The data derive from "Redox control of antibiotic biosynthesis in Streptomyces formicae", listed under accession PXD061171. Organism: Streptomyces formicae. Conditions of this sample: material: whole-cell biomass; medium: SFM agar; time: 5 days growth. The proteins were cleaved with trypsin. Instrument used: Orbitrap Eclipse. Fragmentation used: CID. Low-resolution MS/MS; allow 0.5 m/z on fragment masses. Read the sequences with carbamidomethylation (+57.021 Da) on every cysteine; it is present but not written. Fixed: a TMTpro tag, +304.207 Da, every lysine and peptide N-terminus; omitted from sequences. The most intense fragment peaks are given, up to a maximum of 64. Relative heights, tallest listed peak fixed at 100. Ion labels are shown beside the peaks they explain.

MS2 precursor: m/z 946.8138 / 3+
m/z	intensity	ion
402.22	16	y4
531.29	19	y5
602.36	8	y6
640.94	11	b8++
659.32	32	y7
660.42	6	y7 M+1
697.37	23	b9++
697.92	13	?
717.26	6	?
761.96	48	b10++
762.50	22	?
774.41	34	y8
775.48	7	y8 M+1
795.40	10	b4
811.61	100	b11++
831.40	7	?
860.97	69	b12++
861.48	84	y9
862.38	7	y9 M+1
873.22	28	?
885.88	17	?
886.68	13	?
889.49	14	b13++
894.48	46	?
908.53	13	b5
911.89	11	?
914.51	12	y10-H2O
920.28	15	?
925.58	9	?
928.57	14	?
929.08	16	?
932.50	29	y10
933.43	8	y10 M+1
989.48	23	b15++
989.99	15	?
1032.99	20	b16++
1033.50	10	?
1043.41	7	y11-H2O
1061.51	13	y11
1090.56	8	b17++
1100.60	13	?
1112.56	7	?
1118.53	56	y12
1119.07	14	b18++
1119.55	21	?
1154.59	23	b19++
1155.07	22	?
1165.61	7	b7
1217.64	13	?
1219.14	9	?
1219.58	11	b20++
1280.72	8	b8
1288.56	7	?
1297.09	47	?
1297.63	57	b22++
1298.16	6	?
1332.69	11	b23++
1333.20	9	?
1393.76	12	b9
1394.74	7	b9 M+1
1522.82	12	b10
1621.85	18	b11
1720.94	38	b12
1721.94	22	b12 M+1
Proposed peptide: TFLEIQEDIEVVGEASDGAEGVAR
How sure: 99%
Other contenders: n/a
Precursor error: -2.1 ppm
Explained intensity: 70%
Bond coverage: 18 of 23
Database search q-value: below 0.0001
Protein: Putative two-component system response regulator (KY5_1705c, A0A291Q5G2)
Residues: 29-52
Precursor neutral mass: 2837.420 Da
Order taken from the database: T1-E4, Q6-E7, G21-V22